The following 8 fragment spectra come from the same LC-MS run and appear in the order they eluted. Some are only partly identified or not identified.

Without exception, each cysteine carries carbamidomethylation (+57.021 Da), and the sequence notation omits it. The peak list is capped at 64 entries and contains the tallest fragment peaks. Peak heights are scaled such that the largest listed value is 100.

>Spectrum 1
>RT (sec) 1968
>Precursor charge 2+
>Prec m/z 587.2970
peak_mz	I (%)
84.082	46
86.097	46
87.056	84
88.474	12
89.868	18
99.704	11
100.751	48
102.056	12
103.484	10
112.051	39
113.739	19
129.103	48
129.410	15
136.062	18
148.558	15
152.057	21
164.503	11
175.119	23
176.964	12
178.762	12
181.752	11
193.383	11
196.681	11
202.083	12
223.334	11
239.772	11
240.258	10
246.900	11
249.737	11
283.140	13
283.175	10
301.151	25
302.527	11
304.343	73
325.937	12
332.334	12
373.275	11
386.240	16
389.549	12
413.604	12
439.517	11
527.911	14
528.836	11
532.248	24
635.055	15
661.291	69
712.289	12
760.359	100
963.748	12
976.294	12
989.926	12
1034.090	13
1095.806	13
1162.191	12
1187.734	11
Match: VSNLVENNER 0.90
PTMs: none
Calculated monoisotopic mass: 1172.5786 Da
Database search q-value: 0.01
Peak assignments: L/I immonium = 86.097, N immonium = 87.056, E immonium = 102.056, y1 = 175.119, b3-H2O = 283.140, b3 = 301.151, y4 = 532.248, y5 = 661.291, y6 = 760.359

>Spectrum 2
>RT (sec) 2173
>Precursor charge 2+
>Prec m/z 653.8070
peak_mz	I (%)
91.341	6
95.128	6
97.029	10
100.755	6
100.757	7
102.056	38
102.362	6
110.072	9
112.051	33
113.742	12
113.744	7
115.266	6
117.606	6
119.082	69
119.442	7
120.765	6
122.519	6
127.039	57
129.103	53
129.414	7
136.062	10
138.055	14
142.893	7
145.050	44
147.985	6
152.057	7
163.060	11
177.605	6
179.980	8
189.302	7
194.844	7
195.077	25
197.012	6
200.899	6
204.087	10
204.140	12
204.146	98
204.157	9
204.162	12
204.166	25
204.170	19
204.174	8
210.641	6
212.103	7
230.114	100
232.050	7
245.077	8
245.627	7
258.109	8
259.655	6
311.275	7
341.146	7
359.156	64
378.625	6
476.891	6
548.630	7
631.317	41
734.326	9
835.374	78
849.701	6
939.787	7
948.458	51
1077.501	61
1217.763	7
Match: no peptide assigned

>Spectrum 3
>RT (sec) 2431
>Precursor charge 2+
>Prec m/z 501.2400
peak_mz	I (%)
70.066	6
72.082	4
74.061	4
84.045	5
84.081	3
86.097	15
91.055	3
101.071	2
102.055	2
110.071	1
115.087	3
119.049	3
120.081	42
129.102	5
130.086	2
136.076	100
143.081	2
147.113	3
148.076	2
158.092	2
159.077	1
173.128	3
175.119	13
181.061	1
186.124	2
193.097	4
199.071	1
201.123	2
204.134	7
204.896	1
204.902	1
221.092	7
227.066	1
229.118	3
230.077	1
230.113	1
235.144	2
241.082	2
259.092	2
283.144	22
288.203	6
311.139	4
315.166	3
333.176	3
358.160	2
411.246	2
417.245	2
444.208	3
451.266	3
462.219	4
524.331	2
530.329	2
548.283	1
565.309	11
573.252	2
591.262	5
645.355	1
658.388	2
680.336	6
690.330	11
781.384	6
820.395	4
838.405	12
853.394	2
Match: YGTDNYIR 0.98
PTMs: none
Calculated monoisotopic mass: 1000.4614 Da
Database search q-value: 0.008
Peak assignments: T immonium = 74.061, L/I immonium = 86.097, Y immonium = 136.076, y1-NH3 = 158.092, int. GT = 159.077, y1 = 175.119, a2 = 193.097, b2 = 221.092, int. DN = 230.077, y2 = 288.203, y3 = 451.266, y4-NH3 = 548.283, y4 = 565.309, y5 = 680.336, y6 = 781.384, y7-H2O = 820.395, y7 = 838.405

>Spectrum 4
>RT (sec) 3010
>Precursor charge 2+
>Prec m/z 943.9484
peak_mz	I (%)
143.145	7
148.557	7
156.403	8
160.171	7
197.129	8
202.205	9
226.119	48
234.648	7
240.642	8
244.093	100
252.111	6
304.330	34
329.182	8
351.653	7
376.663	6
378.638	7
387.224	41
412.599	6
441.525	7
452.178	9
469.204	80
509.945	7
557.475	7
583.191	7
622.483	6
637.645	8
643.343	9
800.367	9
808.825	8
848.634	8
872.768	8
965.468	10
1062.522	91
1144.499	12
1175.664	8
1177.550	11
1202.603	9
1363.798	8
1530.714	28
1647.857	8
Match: GGEIPQQDPPHQDTPSAI 0.90
PTMs: none
Calculated monoisotopic mass: 1885.8806 Da
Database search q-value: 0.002
Peak assignments: int. PQ = 226.119, b3 = 244.093, y4 = 387.224, int. PQQD = 469.204, y9 = 965.468, y10 = 1062.522, y11 = 1177.550, y14 = 1530.714

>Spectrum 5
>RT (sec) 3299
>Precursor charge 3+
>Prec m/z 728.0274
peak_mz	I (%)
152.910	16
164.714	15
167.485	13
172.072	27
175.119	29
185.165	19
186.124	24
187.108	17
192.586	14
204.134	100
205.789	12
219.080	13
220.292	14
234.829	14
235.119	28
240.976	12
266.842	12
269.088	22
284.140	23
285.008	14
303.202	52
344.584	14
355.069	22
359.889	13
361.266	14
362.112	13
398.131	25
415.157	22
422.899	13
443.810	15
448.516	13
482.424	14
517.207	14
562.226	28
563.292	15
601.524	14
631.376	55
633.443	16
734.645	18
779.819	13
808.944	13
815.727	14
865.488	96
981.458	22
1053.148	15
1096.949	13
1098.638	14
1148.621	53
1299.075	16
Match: [+42.0106]-SGNNFEQSKPWPHGTAVVGK 0.90
PTMs: acetylation on the N-terminus
Calculated monoisotopic mass: 2181.0603 Da
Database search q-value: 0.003
Peak assignments: int. GN = 172.072, y2-H2O = 186.124, y2-NH3 = 187.108, y2 = 204.134, int. PH = 235.119, int. PW = 284.140, y3 = 303.202, b4-NH3 = 398.131, b4 = 415.157, b5 = 562.226, int. PHGTAV = 563.292, y7 = 631.376, y9 = 865.488, b18-NH3²⁺ = 981.458, y11 = 1148.621

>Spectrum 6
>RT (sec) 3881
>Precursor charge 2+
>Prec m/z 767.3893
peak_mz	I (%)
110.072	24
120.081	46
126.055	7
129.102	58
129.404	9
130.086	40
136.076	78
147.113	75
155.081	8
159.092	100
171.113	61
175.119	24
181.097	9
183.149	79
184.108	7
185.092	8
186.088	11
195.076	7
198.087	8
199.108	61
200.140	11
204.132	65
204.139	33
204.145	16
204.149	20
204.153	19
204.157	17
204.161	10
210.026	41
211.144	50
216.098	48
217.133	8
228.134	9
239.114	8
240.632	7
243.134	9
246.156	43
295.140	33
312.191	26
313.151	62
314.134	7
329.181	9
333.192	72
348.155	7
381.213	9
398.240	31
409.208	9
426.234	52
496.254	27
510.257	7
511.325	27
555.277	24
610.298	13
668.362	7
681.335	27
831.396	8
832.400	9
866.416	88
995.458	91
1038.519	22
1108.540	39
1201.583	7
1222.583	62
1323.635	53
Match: no reliable match

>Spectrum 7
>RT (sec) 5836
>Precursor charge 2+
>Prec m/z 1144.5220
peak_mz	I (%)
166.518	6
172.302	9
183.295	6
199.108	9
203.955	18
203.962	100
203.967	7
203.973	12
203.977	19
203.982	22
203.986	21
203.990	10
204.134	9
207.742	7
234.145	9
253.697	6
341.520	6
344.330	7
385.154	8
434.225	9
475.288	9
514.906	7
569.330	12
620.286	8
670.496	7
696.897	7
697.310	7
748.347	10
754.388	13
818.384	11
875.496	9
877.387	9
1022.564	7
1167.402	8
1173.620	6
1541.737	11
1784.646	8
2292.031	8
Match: TPFCDACGEEVFGPFVSAIGK 0.90
PTMs: only the fixed ones
Calculated monoisotopic mass: 2287.0289 Da
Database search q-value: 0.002
Peak assignments: b2 = 199.108, y2 = 204.134, y5 = 475.288, y9 = 875.496, y10 = 1022.564, b10 = 1167.402

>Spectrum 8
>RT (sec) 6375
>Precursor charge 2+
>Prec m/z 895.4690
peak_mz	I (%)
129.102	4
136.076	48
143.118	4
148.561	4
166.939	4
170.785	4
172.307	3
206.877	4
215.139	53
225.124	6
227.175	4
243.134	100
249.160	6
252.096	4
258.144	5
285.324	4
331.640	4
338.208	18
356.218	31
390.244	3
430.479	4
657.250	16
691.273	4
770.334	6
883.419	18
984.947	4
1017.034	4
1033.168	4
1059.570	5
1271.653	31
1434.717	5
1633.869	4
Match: ELLYPDWEELLLEK 0.85
PTMs: none
Calculated monoisotopic mass: 1788.9186 Da
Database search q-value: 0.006
Peak assignments: y1-H2O = 129.102, Y immonium = 136.076, a2 = 215.139, b2-H2O = 225.124, int. LL = 227.175, b2 = 243.134, y2-H2O = 258.144, b3-H2O = 338.208, b3 = 356.218, int. PDWEE = 657.250, int. PDWEEL = 770.334, y8 = 1059.570, y10 = 1271.653, y11 = 1434.717

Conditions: Protease for the digest: trypsin. Run on Q Exactive.